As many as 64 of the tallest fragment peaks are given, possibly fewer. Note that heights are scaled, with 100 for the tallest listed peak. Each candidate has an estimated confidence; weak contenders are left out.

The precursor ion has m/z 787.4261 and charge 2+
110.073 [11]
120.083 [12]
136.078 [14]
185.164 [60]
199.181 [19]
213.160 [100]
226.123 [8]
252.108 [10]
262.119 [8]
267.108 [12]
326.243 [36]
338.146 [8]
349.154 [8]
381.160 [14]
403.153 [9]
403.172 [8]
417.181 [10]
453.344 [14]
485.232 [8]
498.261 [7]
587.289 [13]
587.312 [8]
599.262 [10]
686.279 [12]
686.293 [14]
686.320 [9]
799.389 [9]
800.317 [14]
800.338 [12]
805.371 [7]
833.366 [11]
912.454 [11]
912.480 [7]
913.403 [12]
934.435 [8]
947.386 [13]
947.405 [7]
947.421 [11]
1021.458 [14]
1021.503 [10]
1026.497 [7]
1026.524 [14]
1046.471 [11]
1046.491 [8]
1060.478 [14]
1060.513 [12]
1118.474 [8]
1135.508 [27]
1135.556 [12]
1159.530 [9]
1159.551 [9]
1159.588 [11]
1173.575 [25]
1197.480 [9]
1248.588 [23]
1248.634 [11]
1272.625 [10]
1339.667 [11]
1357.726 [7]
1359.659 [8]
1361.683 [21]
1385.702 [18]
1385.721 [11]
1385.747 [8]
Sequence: LVIINSFAEHNFVA (99%)
Precursor mass error: +4.8 ppm
Explained intensity: 41%
Bonds covered: 7 of 13
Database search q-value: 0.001
Observed mass: 1572.838 Da
Matched peaks:
- imm(H), 110.073
- imm(F), 120.083
- a2, 185.164
- b2, 213.160
- b3, 326.243
- internal AEH, 338.146
- internal NSF, 349.154
- y5, 587.289
- y8, 934.435
- y9, 1021.458
- y10-17, 1118.474
- y10, 1135.508
- y11, 1248.588
- a12, 1357.726
- y12, 1361.683
- b12, 1385.721

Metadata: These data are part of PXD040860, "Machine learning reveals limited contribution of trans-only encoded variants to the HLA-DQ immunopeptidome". The sample originates from Homo sapiens. No protease was used to prepare these peptides. MS/MS acquired on TripleTOF 5600.